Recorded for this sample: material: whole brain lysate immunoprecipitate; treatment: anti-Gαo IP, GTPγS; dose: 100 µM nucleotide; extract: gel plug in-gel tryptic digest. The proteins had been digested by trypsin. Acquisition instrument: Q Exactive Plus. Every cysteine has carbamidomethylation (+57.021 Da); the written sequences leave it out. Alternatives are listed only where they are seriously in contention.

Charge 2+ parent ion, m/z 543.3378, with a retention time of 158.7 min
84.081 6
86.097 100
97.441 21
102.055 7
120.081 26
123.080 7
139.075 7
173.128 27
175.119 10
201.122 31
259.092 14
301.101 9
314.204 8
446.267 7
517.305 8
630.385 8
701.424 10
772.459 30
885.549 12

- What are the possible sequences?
  SLLAALAALSR (99%)

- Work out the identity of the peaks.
  86.10 → L/I immonium
173.13 → a2
175.12 → y1
201.12 → b2
314.20 → b3
446.27 → y4
517.31 → y5
630.39 → y6
701.42 → y7
772.46 → y8
885.55 → y9

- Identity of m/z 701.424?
  m/z: 701.424 | Ion: y7 | Description: the last 7 residues (ALAALSR), charge 1+